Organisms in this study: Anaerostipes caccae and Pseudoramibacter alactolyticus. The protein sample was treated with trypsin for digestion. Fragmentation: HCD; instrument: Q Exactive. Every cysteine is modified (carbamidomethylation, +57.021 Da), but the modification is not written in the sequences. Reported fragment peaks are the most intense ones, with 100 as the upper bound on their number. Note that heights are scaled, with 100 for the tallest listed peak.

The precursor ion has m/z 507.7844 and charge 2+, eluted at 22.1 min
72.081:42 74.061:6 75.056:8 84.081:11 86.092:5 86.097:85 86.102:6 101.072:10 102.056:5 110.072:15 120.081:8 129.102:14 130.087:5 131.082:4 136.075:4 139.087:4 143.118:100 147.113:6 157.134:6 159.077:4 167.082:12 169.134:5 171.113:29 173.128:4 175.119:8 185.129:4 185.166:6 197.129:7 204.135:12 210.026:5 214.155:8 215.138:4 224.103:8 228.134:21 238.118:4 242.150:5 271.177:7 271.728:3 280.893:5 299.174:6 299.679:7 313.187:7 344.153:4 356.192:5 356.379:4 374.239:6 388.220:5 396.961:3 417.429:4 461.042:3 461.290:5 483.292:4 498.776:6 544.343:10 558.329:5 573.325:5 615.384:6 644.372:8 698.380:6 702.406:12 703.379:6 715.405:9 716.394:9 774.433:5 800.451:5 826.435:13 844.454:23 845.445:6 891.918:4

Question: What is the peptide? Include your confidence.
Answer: {"AVEAAADVLR": "99%"}

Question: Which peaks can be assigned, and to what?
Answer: 72.081 = immonium V; 86.097 = immonium L/I; 102.056 = immonium E; 143.118 = a2+; 171.113 = b2+; 175.119 = y1+; 271.177 = y2-NH3+; 498.776 = parent-H2O++; 644.372 = y6+; 698.380 = y7-NH3+; 715.405 = y7+; 826.435 = y8-H2O+; 844.454 = y8+

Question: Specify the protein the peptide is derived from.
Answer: Malonyl CoA-acyl carrier protein transacylase (fabD, B0MI40, Anaerostipes caccae), residues 182 to 191.